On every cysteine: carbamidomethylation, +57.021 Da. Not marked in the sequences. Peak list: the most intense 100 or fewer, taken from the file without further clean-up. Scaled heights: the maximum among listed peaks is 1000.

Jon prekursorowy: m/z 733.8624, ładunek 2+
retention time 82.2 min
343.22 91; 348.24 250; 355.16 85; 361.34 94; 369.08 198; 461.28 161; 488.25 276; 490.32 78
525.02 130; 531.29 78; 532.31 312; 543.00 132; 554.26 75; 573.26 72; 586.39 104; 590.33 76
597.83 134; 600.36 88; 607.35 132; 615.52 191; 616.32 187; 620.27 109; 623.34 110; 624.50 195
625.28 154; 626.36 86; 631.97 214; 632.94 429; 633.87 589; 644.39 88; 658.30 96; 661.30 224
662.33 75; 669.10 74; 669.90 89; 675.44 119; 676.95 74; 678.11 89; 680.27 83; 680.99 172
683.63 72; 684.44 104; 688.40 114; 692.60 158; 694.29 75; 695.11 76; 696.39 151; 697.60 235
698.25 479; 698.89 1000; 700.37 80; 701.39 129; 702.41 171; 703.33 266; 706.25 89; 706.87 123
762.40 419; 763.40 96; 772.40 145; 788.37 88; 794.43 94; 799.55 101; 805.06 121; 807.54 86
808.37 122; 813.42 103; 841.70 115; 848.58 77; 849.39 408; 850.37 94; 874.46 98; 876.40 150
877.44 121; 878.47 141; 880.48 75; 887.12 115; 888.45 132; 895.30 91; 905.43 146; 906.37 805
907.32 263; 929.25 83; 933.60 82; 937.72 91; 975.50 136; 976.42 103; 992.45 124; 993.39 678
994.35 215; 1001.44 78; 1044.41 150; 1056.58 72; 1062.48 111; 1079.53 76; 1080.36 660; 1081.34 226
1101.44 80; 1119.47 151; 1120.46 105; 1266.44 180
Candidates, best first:
1. VTWSSGSTEAIYR(+10) (almost certain)
Mods: a heavy SILAC label on R13
Formula: C58[13C]6H97N13[15N]4O22
Calculated monoisotopic mass: 1465.7077 Da
Share of listed intensity explained: 38%
Backbone bonds with an ion: 11 of 12
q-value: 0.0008
Taxon: Homo sapiens
Order not fixed by the main ion series: Y12-R13
Peak identities: 348.24 = y2, 461.28 = y3, 532.31 = y4, 661.30 = y5, 762.40 = y6, 849.39 = y7, 906.37 = y8, 993.39 = y9, 1080.36 = y10, 1266.44 = y11, 633.87 = y11^2, 684.44 = y12^2, 1119.47 = b11, 1062.48 = y10-H2O, 369.08 = b3-H2O, 1101.44 = b11-H2O, 590.33 = a6, 662.33 = y5 13C, 763.40 = y6 13C, 850.37 = y7 13C, 907.32 = y8 13C, 994.35 = y9 13C, 1081.34 = y10 13C, 1120.46 = b11 13C

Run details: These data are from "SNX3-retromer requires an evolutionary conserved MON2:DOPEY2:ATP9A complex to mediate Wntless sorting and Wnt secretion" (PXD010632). The analysed material came from Homo sapiens. Sample conditions: strain: RPE-1; material: cell lysate; extract: GFP nanotrap immunoprecipitation; silac channels: GFP (light), GFP-SNX3 (medium), GFP-SNX12 (heavy). Digestion: trypsin. Fragmentation was carried out by CID, with LTQ Orbitrap Velos as the instrument. MS2 resolution: low (0.5 m/z tolerance).